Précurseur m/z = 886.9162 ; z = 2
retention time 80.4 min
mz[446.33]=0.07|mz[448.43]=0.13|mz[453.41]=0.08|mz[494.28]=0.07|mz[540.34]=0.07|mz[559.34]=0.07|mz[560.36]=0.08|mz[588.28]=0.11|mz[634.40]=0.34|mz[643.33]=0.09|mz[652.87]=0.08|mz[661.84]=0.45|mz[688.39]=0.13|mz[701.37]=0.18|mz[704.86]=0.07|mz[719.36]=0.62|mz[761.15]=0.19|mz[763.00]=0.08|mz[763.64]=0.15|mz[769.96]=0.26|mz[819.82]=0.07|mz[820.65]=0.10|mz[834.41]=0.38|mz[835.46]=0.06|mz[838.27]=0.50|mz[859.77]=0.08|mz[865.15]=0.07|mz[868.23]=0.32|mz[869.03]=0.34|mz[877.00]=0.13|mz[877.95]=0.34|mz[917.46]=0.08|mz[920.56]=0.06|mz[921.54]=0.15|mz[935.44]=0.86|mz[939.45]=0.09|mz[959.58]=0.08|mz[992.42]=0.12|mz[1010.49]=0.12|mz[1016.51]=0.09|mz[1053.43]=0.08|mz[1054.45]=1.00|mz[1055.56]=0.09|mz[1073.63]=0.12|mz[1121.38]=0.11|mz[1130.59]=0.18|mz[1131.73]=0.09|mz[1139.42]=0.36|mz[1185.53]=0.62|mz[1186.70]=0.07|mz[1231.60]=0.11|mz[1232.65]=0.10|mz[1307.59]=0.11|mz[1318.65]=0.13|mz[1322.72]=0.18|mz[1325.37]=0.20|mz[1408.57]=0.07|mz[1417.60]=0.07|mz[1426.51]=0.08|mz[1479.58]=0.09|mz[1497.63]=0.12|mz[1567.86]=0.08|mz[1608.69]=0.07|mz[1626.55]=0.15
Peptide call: not identified
Measured neutral mass: 1771.818 Da

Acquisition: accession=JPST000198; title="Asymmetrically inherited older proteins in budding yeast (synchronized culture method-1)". The sample was prepared from Saccharomyces cerevisiae. Conditions of this sample: material: mother cells; treatment: alpha-factor synchronization; time: one cell cycle after G1 release; fraction: fraction 5. Peptides were generated by digestion with trypsin. Spectra were acquired on LTQ Orbitrap. Low-resolution MS/MS; allow 0.5 m/z on fragment masses.